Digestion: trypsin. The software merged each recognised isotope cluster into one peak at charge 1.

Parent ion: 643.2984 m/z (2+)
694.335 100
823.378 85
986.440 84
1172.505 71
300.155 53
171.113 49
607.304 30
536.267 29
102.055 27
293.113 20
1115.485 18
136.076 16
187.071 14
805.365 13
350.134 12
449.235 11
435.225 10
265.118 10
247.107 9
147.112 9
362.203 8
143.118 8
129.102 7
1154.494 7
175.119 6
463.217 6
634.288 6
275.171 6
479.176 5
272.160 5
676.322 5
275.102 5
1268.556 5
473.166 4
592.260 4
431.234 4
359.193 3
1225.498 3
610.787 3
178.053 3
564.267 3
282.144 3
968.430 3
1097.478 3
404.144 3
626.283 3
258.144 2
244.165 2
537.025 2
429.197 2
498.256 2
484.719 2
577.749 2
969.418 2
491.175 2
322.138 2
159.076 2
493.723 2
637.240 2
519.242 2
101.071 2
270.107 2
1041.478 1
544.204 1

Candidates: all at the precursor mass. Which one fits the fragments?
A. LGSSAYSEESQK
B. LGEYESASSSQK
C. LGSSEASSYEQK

The answer is B.

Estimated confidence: 0.99
Labelled peaks: imm Q (101.071) | imm E (102.055) | y1-H2O (129.102) | imm Y (136.076) | a2 (143.118) | y1 (147.112) | int(SA) (159.076) | b2 (171.113) | int(GE) (187.071) | y2-NH3 (258.144) | int(EY-CO) (265.118) | a3 (272.160) | int(EY-H2O) (275.102) | y2 (275.171) | b3-H2O (282.144) | int(EY) (293.113) | b3 (300.155) | int(GEY) (350.134) | y3 (362.203) | a4 (435.225) | y4 (449.235) | b4 (463.217) | int(GEYE) (479.176) | y9-H2O++ (484.719) | y9++ (493.723) | y5-NH3 (519.242) | y5 (536.267) | a5 (564.267) | y11-H2O++ (577.749) | b5 (592.260) | y6 (607.304) | parent-H2O++ (634.288) | y7-H2O (676.322) | y7 (694.335) | y8-H2O (805.365) | y8 (823.378) | y9-H2O (968.430) | y9-NH3 (969.418) | y9 (986.440) | y10-H2O (1097.478) | y10 (1115.485) | y11-H2O (1154.494) | y11 (1172.505)